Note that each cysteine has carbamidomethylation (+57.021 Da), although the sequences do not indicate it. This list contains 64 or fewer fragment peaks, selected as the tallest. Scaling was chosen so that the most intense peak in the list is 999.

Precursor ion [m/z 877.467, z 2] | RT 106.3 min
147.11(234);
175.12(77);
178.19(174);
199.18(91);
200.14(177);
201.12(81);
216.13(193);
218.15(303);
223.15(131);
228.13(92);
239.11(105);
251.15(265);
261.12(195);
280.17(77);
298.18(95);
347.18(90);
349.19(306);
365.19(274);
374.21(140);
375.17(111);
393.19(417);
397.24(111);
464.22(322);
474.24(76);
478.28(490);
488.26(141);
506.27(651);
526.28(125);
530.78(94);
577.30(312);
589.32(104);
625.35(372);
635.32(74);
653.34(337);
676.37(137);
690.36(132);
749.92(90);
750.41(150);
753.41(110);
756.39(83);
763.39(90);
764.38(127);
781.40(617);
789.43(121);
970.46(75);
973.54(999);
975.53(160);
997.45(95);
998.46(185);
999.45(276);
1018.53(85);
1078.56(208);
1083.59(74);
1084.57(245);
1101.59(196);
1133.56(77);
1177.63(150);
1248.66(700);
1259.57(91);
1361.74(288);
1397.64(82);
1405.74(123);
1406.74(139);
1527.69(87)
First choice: GPTHLFQPSLVLDMAK
How sure: very strong
Molecular formula: C80H128N20O22S
Monoisotopic mass: 1752.9233 Da
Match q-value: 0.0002
Protein: Retinol-binding protein 3 (RBP3, P10745)
Organism: Homo sapiens
Peptide ends: one end was not made by the enzyme
Explained peaks: 147.11: y1 | 218.15: y2 | 349.19: y3 | 464.22: y4 | 577.30: y5 | 676.37: y6 | 973.54: y9 | 1101.59: y10 | 1248.66: y11 | 1361.74: y12 | 749.92: y13++ | 393.19: b4 | 506.27: b5 | 653.34: b6 | 781.40: b7 | 1078.56: b10 | 1177.63: b11 | 589.32: b11++ | 1405.74: b13 | 200.14: y2-H2O | 201.12: y2-NH3 | 1083.59: y10-H2O | 1084.57: y10-NH3 | 375.17: b4-H2O | 488.26: b5-H2O | 763.39: b7-H2O | 764.38: b7-NH3 | 474.24: b9-H2O++ | 530.78: b10-H2O++ | 228.13: a3 | 365.19: a4 | 478.28: a5 | 753.41: a7 | 223.15: internal-HL-CO | 239.11: internal-TH | 251.15: internal-HL | 280.17: internal-PSL-H2O | 298.18: internal-PSL | 397.24: internal-PSLV | 526.28: internal-HLFQ | 625.35: internal-PSLVLD | 1406.74: b13 iso1

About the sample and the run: The material is from Homo sapiens. The sample: material: retinal pigment epithelium, organelle-enriched fraction; clinical group: no AMD (Minnesota Grading System stage 1). Digestion protease: trypsin. For these measurements the instrument was Orbitrap Fusion Lumos.